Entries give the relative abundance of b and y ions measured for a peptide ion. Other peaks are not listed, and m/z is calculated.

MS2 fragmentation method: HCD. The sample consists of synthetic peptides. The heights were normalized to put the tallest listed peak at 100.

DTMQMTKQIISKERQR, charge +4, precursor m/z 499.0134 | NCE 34
592.991 = 100 "y14+++"
458.770 = 78 "y7++"
175.119 = 71 "y1"
579.341 = 70 "y9++"
759.433 = 61 "y12++"
515.312 = 57 "y8++"
693.912 = 45 "y11++"
217.082 = 43 "b2"
549.310 = 38 "y13+++"
506.624 = 36 "y12+++"
402.228 = 34 "y6++"
459.279 = 34 "y3"
643.389 = 23 "y10++"
823.462 = 17 "y13++"
462.944 = 15 "y11+++"
588.321 = 13 "y4"
230.143 = 11 "y3++"
626.673 = 9 "y15+++"
964.423 = 5 "b8"
303.178 = 3 "y2"

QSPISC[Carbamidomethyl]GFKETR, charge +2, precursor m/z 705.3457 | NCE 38
984.457 = 100 "y8"
1194.594 = 45 "y10"
175.119 = 44 "y1"
276.167 = 41 "y2"
737.394 = 32 "y6"
897.425 = 32 "y7"
597.800 = 26 "y10++"
1097.541 = 21 "y9"
492.732 = 20 "y8++"
216.098 = 15 "b2"
449.216 = 12 "y7++"
313.151 = 11 "b3"
533.304 = 11 "y4"
405.209 = 10 "y3"

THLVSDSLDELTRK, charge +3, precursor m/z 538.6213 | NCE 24
688.375 = 100 "y12++"
239.114 = 40 "b2"
631.833 = 34 "y11++"
538.298 = 30 "b5"
740.357 = 15 "b7"
352.198 = 15 "b3"
761.415 = 15 "y6"
538.783 = 13 "y9++"
582.299 = 12 "y10++"
646.388 = 10 "y5"
481.269 = 7 "y8++"
517.346 = 7 "y4"
323.698 = 7 "y5++"
404.262 = 6 "y3"
381.211 = 6 "y6++"
968.468 = 5 "b9"
653.325 = 5 "b6"
451.266 = 4 "b4"
1097.511 = 4 "b10"
437.753 = 3 "y7++"
734.376 = 3 "b13++"
370.682 = 3 "b7++"
853.441 = 2 "b8"
259.176 = 2 "y4++"
549.259 = 1 "b10++"
484.738 = 1 "b9++"
1163.590 = 1 "y10"
147.113 = 1 "y1"
303.214 = 1 "y2"
874.499 = 1 "y7"

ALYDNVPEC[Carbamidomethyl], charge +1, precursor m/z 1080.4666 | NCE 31
405.144 = 100 "y3"
676.330 = 29 "b6"
179.048 = 23 "y1"
308.091 = 14 "y2"
185.128 = 14 "b2"

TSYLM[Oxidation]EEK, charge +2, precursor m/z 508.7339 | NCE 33
828.381 = 100 "y6"
665.317 = 90 "y5"
189.087 = 67 "b2"
552.233 = 59 "y4"
147.113 = 43 "y1"
915.413 = 33 "y7"
414.694 = 24 "y6++"
276.155 = 16 "y2"
405.198 = 14 "y3"
352.150 = 9 "b3"
458.210 = 6 "y7++"
465.234 = 6 "b4"

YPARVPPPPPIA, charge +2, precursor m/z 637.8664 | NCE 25
439.748 = 100 "b8++"
488.274 = 96 "b9++"
391.221 = 45 "b7++"
593.343 = 41 "b11++"
536.801 = 38 "b10++"
878.488 = 34 "b8"
397.245 = 32 "y4"
587.330 = 27 "b5"
688.403 = 24 "y7"
494.297 = 19 "y5"
781.436 = 15 "b7"
591.350 = 11 "y6"
684.383 = 9 "b6"
556.335 = 6 "y11++"
975.541 = 5 "b9"
300.192 = 5 "y3"
1014.609 = 3 "y10"
342.695 = 3 "b6++"

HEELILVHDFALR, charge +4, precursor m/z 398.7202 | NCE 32
379.701 = 100 "y6++"
621.336 = 56 "y5"
396.151 = 48 "b3"
509.235 = 45 "b4"
267.109 = 36 "b2"
506.309 = 35 "y4"
758.394 = 32 "y6"
429.235 = 15 "y7++"
175.119 = 15 "y1"
485.777 = 11 "y8++"
486.269 = 8 "b8++"
857.463 = 8 "y7"
359.240 = 8 "y3"
288.203 = 6 "y2"
542.319 = 1 "y9++"

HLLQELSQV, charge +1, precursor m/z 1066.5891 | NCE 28
734.420 = 100 "b6"
621.336 = 81 "b5"
949.510 = 59 "b8"
821.452 = 44 "b7"
492.293 = 42 "b4"
251.150 = 39 "b2"
364.234 = 22 "b3"
816.446 = 14 "y7"
703.362 = 13 "y6"
446.261 = 4 "y4"
575.304 = 4 "y5"
333.177 = 3 "y3"
246.145 = 3 "y2"
929.530 = 3 "y8"

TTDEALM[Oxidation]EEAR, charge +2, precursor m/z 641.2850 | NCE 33
651.277 = 100 "y5"
1079.467 = 99 "y9"
764.361 = 99 "y6"
203.103 = 97 "b2"
835.398 = 90 "y7"
504.241 = 60 "y4"
246.156 = 51 "y2"
318.130 = 47 "b3"
175.119 = 45 "y1"
964.440 = 39 "y8"
375.199 = 32 "y3"
631.293 = 31 "b6"
447.172 = 20 "b4"
590.761 = 16 "y10++"
518.209 = 13 "b5"
382.684 = 11 "y6++"
1180.515 = 10 "y10"

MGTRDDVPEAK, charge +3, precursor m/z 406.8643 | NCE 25
544.273 = 100 "y10++"
444.245 = 20 "y4"
218.150 = 17 "y2"
222.626 = 9 "y4++"
676.272 = 8 "b6"
515.762 = 7 "y9++"
338.640 = 5 "b6++"
775.340 = 5 "b7"
147.113 = 4 "y1"
543.314 = 3 "y5"
446.218 = 2 "b4"
189.069 = 1 "b2"
347.193 = 1 "y3"
436.700 = 1 "b8++"
388.174 = 1 "b7++"
465.238 = 1 "y8++"
872.393 = 1 "b8"
658.341 = 1 "y6"
773.368 = 1 "y7"
501.221 = 1 "b9++"
1001.436 = 1 "b9"
281.126 = 1 "b5++"
561.245 = 1 "b5"
223.613 = 1 "b4++"
272.160 = 1 "y5++"
290.117 = 1 "b3"